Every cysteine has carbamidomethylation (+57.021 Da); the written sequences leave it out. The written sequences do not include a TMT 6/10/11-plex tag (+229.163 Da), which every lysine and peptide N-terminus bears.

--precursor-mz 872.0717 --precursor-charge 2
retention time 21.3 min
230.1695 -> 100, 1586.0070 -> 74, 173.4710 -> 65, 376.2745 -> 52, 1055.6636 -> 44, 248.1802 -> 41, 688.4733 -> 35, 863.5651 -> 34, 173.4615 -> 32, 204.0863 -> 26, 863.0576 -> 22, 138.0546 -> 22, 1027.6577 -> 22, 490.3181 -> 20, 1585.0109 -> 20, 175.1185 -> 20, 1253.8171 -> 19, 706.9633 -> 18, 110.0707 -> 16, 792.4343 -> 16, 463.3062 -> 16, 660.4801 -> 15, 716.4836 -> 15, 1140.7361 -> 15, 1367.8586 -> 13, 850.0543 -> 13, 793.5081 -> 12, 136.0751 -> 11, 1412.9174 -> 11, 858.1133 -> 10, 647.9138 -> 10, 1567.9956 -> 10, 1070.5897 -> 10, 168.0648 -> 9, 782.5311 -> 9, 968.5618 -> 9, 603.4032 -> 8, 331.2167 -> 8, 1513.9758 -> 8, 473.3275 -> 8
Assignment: TKPLELINK
Certainty: confident, 99%
Molecular formula: C72[13C]12H146N15[15N]3O20 | Explained intensity: 49% | Protein's organism: Chaetomium thermophilum | Stretches of unproven order: P3-E5
Annotated peaks: 230.1695 [cleaved tag] | 331.2167 [b1] | 376.2745 [y1] | 490.3181 [y2] | 603.4032 [y3] | 660.4801 [a2] | 688.4733 [b2] | 706.9633 [y8 2+] | 716.4836 [y4] | 863.0576 [precursor-H2O 2+] | 863.5651 [precursor-H2O 2+ M+1] | 1027.6577 [b5] | 1055.6636 [y7] | 1140.7361 [b6] | 1253.8171 [b7] | 1367.8586 [b8] | 1412.9174 [y8]

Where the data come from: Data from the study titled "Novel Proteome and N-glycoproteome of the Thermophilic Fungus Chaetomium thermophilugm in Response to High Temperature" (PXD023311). Derived from Thermochaetoides thermophila. Proteolysis: trypsin. Recorded with HCD fragmentation (instrument: Q Exactive Plus).